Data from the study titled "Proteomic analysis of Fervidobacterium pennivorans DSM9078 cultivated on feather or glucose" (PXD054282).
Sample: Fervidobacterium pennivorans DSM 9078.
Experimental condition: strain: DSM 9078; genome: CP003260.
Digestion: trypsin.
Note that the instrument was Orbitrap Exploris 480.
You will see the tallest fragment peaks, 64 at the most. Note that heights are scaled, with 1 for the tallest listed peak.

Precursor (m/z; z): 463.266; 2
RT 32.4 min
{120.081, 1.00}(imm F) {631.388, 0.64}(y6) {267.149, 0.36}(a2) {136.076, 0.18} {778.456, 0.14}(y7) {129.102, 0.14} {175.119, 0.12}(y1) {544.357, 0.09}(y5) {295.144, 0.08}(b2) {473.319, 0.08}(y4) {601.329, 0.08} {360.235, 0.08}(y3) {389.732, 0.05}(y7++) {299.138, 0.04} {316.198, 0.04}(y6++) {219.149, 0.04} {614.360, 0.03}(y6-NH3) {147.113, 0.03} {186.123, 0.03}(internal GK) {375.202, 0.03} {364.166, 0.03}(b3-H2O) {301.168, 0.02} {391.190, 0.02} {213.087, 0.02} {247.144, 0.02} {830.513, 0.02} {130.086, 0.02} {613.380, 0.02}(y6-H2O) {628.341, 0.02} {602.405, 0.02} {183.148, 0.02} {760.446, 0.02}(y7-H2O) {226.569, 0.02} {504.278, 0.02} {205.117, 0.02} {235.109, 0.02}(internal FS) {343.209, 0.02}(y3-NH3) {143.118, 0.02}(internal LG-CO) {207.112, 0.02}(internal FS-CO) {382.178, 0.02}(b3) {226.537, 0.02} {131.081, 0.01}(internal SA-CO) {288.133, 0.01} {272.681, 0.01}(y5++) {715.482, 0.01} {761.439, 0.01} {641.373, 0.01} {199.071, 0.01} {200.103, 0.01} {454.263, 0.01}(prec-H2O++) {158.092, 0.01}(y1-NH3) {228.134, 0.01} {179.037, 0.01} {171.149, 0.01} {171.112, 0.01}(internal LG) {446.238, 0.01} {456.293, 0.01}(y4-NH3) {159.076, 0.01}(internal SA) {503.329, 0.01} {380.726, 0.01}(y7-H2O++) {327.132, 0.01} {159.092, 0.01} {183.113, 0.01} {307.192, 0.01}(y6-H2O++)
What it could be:
1. FFSALGKR: high
PTMs: none
Theoretical neutral mass: 924.5181 Da
Intensity explained: 76%
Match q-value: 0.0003
Neutral mass: 924.517 Da